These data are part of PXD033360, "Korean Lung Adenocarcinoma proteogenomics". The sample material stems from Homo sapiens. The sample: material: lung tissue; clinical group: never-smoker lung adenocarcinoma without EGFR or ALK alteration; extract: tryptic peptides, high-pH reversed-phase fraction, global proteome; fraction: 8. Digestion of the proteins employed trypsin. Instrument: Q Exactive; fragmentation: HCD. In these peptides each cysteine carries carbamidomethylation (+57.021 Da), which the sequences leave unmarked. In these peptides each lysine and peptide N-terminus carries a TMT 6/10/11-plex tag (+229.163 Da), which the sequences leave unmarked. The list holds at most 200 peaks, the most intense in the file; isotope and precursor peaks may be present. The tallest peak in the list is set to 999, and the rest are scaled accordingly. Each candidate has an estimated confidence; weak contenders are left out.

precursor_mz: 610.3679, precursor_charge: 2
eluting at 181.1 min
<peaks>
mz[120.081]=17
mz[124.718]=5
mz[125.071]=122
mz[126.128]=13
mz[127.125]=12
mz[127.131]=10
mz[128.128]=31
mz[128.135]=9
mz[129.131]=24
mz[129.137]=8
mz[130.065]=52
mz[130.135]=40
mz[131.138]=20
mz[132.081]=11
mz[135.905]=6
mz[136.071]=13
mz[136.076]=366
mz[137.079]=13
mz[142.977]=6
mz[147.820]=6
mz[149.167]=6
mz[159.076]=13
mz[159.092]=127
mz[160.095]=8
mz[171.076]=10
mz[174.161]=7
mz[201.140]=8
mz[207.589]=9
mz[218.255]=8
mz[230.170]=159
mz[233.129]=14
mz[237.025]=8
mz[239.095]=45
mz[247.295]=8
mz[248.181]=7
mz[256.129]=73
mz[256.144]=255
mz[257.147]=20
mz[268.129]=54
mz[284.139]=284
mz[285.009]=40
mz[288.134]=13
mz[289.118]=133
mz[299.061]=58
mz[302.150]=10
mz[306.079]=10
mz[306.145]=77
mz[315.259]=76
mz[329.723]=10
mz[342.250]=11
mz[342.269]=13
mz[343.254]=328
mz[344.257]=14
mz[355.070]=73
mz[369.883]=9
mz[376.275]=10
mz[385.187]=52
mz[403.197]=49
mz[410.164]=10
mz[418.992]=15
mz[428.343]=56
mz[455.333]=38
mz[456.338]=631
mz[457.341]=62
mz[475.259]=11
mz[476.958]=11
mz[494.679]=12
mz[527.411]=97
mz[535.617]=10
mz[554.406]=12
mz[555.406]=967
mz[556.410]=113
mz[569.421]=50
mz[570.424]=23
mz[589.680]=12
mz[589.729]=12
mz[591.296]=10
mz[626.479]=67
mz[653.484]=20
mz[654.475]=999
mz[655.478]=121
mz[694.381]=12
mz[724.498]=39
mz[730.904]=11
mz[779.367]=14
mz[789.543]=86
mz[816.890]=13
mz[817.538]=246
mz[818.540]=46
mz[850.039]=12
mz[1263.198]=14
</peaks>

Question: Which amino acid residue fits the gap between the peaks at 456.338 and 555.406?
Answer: The gap amounts to 99.068; the matching residue is valine (V) at residue mass 99.068.

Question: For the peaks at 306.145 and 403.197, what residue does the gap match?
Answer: Observed difference: 97.052. Matching residue: proline (P). Residue mass: 97.053.

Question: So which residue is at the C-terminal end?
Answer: It is threonine (T).

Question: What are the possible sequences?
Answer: LLVVYPWT (confidence 0.99)

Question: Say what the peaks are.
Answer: 306.15 y2; 403.20 y3; 343.25 b1; 456.34 b2; 555.41 b3; 654.48 b4; 817.54 b5; 288.13 y2-18; 385.19 y3-18; 315.26 a1; 428.34 a2; 527.41 a3; 626.48 a4; 789.54 a5; 256.14 int. PW-28; 284.14 int. PW; 136.08 imm(Y); 159.09 imm(W); 230.17 intact tag; 126.13 reporter; 127.13 reporter; 127.13 reporter; 128.13 reporter; 128.14 reporter; 129.13 reporter; 129.14 reporter; 130.14 reporter; 131.14 reporter; 137.08 imm(Y)+i; 160.10 imm(W)+i; 257.15 int. PW-28+i; 344.26 b1+i; 457.34 b2+i; 556.41 b3+i; 655.48 b4+i; 818.54 b5+i

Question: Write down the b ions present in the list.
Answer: b1, b2, b3, b4 and b5.

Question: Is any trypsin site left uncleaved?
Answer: No site was missed.

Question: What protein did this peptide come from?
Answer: Hemoglobin subunit delta (HBD, P02042), residues 32 to 39 (other genes whose proteins hold it: 6).

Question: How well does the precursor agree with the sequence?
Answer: Since the calculated m/z is 610.3680, the error works out to -0.2 ppm.